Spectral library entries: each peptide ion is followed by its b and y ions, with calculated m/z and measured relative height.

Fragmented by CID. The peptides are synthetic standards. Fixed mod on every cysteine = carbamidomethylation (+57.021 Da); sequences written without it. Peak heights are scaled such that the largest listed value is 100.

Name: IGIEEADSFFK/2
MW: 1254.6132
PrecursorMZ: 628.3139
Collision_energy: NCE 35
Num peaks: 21
284.1969 10 b3
294.1812 9 y2
322.1579 2 y5(2+)
413.2395 18 b4
441.2496 9 y3
486.7191 1 y8(2+)
528.2817 29 y4
542.2820 11 b5
543.2611 51 y9(2+)
571.7719 2 y10(2+)
613.3192 9 b6
643.3086 30 y5
714.3457 60 y6
728.3461 14 b7
815.3781 4 b8
843.3883 93 y7
962.4465 5 b9
972.4309 100 y8
1085.5150 14 y9
1109.5150 18 b10
1142.5364 35 y10

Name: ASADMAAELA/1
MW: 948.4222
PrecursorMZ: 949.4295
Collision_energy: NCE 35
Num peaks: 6
476.1810 13 b5
547.2181 39 b6
618.2552 100 b7
720.3232 9 y7
747.2978 65 b8
860.3818 74 b9

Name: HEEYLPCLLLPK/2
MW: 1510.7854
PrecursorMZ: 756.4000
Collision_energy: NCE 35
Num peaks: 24
244.1656 23 y2
267.1088 22 b2
357.2496 8 y3
396.1514 10 b3
465.1947 1 b7(2+)
470.3337 4 y4
477.2963 1 y8(2+)
521.7368 7 b8(2+)
559.2147 18 b4
578.2788 8 b9(2+)
583.4178 2 y5
634.8208 2 b10(2+)
672.2988 68 b5
743.4484 2 y6
769.3515 1 b6
840.5012 100 y7
929.3822 6 b7
953.5853 27 y8
1042.4662 11 b8
1116.6486 35 y9
1155.5503 28 b9
1245.6912 73 y10
1268.6344 95 b10
1374.7338 24 y11

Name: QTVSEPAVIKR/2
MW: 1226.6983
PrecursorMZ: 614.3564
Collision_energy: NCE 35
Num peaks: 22
175.1190 3 y1
230.1135 9 b2
293.7054 9 y5(2+)
303.2139 10 y2
329.1819 4 b3
342.2318 6 y6(2+)
416.2140 20 b4
450.2691 7 y8(2+)
499.8033 22 y9(2+)
515.3664 6 y4
527.3006 23 b10(2+)
545.2566 12 b5
550.3271 4 y10(2+)
586.4035 7 y5
642.3093 1 b6
683.4563 100 y6
812.4149 12 b8
899.5309 43 y8
925.4989 1 b9
998.5993 22 y9
1053.5939 3 b10
1099.6470 3 y10